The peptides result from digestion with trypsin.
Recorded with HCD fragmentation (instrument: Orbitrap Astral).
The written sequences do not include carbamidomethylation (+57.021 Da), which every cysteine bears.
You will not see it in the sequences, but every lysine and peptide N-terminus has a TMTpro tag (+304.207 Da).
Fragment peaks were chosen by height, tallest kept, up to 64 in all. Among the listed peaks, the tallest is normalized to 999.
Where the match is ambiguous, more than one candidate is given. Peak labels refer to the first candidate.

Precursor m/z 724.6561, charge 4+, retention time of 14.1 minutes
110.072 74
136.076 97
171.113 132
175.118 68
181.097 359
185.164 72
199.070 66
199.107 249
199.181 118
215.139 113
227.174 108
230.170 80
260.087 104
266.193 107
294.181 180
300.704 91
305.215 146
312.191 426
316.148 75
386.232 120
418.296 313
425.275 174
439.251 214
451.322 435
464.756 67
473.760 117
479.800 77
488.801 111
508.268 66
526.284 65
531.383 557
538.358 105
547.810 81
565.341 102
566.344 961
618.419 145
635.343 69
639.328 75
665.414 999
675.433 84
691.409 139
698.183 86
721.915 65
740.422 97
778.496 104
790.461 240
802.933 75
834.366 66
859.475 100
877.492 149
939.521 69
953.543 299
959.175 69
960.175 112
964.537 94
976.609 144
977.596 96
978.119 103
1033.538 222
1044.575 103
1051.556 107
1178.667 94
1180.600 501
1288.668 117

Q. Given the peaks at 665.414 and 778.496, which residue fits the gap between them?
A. Spacing 113.082 -> leucine or isoleucine (L/I), residue mass 113.084.

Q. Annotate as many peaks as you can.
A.
- 451.322: y1
- 566.344: y2
- 665.414: y3
- 778.496: y4
- 976.609: y6
- 488.801: y6^2+
- 1178.667: y8
- 418.296: b1
- 531.383: b2
- 618.419: b3
- 675.433: b4
- 790.461: b5
- 877.492: b6
- 964.537: b7
- 1051.556: b8
- 1180.600: b9
- 479.800: y6-H2O^2+
- 1044.575: y17-H2O^2+
- 859.475: b6-H2O
- 1033.538: b8-H2O
- 171.113: internal-PT-CO
- 181.097: internal-PT-H2O
- 199.107: internal-PT
- 199.181: internal-LL-CO
- 215.139: internal-TL
- 227.174: internal-LL
- 260.087: internal-SGD
- 294.181: internal-PTL-H2O
- 312.191: internal-PTL
- 316.148: internal-LSD
- 425.275: internal-PTLL
- 526.284: internal-PTLVD
- 538.358: internal-PTLLL
- 305.215: tag ion

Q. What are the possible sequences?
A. LISGDSSSEPTLLLSDPTLVDK (prob. 0.99)

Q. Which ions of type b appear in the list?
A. b1, b2, b3, b4, b5, b6, b7, b8 and b9.